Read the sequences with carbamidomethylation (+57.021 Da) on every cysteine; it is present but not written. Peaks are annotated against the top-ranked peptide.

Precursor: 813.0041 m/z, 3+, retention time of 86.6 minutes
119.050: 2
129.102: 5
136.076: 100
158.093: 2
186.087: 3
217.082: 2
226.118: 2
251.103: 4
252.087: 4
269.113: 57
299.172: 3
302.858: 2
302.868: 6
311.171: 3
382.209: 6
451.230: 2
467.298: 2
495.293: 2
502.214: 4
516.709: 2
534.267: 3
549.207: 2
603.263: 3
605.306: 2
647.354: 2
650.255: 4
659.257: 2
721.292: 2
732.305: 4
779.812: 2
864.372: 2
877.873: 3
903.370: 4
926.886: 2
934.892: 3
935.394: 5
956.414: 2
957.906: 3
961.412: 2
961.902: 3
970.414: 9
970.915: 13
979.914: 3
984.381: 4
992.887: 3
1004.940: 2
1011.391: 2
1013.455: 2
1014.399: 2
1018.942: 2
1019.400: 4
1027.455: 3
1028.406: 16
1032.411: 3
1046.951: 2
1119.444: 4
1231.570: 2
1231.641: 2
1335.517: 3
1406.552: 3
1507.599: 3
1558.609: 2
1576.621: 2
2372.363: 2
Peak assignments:
* 269.113 = y2
* 502.214 = b4
* 603.263 = b5
* 732.305 = b6
* 903.370 = b8
* 1032.411 = b9
* 516.709 = b9^2+
* 1119.444 = b10
* 1335.517 = b12
* 1406.552 = b13
* 1507.599 = b14
* 992.887 = b18^2+
* 1028.406 = b19^2+
* 251.103 = y2-H2O
* 226.118 = b2-H2O
* 1014.399 = b9-H2O
* 659.257 = b12-H2O^2+
* 1576.621 = b15-H3PO4
* 984.381 = b18-NH3^2+
* 1019.400 = b19-H2O^2+
* 158.093 = int NA-CO
* 186.087 = int NA
* 217.082 = int ES
* 299.172 = int NAI
* 311.171 = int PVN
* 382.209 = int PVNA
* 495.293 = int PVNAI
* 136.076 = immonium Y
Interpretation: DKEETEGNESSEATS(+79.97)PVNAIYS
Chance of being right: 0.95
Modified residues: phosphorylation on S15; Elemental formula: C96H150N25O47P; Calculated mass: 2435.9854 Da; Cleavages seen: 12 of 21; Protein: Neurofascin (NFASC, O94856); Residues: 1324-1345; Taxon: Homo sapiens; Observed mass: 2435.990 Da; Cleavage: one end was not made by the enzyme; Order taken from the database: D1-E4, G7-N8, S11-E12, S15-N18, Y21-S22

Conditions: Sample species: Homo sapiens. Protein cleavage by trypsin. Spectra from Q Exactive HF, fragmentation method HCD.